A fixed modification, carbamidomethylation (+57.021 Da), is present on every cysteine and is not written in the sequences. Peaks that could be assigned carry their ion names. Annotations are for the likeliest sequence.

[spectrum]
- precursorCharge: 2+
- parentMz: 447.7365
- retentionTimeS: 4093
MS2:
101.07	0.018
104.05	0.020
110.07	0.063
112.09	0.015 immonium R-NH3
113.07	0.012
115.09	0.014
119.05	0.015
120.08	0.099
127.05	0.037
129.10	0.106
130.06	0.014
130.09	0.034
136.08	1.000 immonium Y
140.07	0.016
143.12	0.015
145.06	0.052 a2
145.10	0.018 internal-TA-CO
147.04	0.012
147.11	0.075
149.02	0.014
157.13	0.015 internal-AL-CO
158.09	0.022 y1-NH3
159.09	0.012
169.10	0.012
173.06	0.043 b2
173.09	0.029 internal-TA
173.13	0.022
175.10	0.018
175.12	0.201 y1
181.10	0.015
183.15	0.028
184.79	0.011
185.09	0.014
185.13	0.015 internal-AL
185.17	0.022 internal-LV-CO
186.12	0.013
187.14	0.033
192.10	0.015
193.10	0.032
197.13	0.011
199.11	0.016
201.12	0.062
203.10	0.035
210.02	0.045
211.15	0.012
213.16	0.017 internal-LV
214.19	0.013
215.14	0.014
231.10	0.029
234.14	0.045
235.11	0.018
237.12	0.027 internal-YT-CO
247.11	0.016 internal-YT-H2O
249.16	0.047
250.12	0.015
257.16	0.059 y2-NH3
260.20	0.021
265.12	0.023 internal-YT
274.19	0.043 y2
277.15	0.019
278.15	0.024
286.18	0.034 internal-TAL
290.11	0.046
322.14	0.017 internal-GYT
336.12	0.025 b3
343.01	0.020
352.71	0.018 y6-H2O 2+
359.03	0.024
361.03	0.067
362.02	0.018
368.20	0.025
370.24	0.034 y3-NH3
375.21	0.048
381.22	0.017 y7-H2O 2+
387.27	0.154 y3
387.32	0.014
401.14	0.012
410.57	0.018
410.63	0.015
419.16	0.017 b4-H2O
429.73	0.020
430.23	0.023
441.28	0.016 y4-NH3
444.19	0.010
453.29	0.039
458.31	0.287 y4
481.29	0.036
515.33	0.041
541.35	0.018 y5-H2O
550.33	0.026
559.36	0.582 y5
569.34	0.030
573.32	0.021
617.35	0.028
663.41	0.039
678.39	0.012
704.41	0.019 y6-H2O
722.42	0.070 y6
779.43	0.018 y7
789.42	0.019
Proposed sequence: DGYTALVR (0.99)
Molecular formula: C39H63N11O13
Monoisotopic mass: 893.4607 Da
Mass error: -2.5 ppm
Share of listed intensity explained: 61%
From protein: Di-N-acetylchitobiase (DPMN_062221, A0A9D4HJ44)
Residues the ladder does not order: none

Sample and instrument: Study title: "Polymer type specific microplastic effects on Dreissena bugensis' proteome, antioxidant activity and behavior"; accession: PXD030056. Sample from Dreissena rostriformis bugensis. Recorded for this sample: material: digestive gland. The protein sample was treated with trypsin for digestion. For these measurements the instrument was Q Exactive HF-X.